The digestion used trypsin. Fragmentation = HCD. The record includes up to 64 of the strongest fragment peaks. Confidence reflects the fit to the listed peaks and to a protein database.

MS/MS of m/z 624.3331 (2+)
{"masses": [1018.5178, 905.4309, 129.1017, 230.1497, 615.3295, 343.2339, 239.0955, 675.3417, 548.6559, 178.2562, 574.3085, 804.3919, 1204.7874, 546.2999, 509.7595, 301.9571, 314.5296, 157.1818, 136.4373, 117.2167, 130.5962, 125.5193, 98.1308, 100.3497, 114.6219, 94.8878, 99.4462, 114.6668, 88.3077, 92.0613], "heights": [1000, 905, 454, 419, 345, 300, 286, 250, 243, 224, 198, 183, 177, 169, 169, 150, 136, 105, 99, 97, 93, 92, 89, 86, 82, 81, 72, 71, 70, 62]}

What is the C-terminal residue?
Arginine, written R.

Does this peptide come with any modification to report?
No, none.

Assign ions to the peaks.
y8 1018.52; y7 905.43; b2 230.15; precursor-H2O++ 615.33; b3 343.23; y5 675.34; y6 804.39; y4 546.30; y8++ 509.76

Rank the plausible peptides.
TKLTEEEKNR [99%]